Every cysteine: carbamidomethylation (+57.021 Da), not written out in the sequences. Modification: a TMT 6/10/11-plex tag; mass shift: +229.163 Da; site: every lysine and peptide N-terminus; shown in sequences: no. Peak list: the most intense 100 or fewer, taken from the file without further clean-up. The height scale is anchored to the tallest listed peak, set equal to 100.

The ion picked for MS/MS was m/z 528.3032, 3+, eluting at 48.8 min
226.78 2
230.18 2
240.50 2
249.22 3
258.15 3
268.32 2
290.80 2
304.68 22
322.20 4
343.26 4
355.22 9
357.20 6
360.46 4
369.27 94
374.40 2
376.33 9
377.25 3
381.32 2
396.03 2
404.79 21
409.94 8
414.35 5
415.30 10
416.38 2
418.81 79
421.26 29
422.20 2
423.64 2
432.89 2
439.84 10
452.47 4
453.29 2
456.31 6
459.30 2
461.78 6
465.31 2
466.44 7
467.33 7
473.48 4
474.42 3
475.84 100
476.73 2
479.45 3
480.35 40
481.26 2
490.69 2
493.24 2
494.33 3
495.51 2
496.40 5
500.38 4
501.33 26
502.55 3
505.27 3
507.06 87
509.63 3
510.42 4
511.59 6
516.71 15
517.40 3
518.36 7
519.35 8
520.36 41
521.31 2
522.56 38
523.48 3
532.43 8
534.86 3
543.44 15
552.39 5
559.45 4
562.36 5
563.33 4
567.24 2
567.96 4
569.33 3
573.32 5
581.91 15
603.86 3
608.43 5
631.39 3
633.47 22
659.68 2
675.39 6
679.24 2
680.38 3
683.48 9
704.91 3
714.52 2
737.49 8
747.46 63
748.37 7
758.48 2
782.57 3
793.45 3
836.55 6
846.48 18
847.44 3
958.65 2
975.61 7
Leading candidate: LHQEVNLVVM(+15.99)R [almost certain]
PTMs: oxidation on M10; Calculated mass: 1581.8864 Da; Cleavages seen: 9 of 10; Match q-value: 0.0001; Protein match: T-cell surface glycoprotein CD4 (CD4, P01730); Species: Homo sapiens; Neutral mass: 1581.888 Da; Residues whose order the peaks leave open: M10-R11
Peak identities: 304.68 = b3^2+, 322.20 = y2, 343.26 = b1, 369.27 = b4^2+, 409.94 = b5-18^2+, 418.81 = b5^2+, 421.26 = y3, 422.20 = y3 iso1, 475.84 = b6^2+, 480.35 = b2, 481.26 = b2 iso1, 520.36 = y4, 521.31 = y4 iso1, 522.56 = precursor-18^3+, 543.44 = y9-18^2+, 581.91 = b8^2+, 608.43 = b3, 633.47 = y5, 737.49 = b4, 747.46 = y6, 748.37 = y6 iso1, 836.55 = b5, 846.48 = y7, 847.44 = y7 iso1, 975.61 = y8

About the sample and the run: Sample from Homo sapiens. Recorded for this sample: run type: fraction series; strain: Jurkat; material: cells; health: T-cell acute lymphoblastic leukemia cell line; time: 4 hours; tmt channels: vehicle (DMSO) x3, ALV1 1 µM, ALV2 1 µM; fraction: 11. The peptides result from digestion with trypsin. Recorded with CID fragmentation (instrument: Orbitrap Fusion Lumos). Fragment m/z values are accurate only to about 0.5.